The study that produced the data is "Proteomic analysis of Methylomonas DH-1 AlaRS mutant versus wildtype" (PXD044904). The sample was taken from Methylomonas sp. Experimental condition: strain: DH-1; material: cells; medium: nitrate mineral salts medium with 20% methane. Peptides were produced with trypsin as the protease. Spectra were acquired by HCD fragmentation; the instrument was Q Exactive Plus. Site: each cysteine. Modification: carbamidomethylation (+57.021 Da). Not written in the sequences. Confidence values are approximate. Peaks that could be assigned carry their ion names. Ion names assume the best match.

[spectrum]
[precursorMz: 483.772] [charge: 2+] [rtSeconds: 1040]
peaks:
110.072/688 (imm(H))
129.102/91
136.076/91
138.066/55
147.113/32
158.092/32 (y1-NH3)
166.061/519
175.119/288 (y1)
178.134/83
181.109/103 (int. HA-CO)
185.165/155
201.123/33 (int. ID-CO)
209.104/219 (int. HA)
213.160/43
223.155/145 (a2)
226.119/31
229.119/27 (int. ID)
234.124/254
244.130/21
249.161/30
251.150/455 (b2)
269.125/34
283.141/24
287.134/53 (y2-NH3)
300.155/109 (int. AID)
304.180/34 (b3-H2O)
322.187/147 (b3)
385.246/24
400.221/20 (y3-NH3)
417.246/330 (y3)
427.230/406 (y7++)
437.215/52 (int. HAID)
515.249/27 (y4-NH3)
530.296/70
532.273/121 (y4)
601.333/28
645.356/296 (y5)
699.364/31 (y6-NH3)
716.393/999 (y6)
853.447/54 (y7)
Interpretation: IHAIDIER (almost certain, 99%)
Molecular formula: C42H71N13O13; Calculated mass: 965.5294 Da; Precursor neutral mass: 965.529 Da; Stretches of unproven order: I6-E7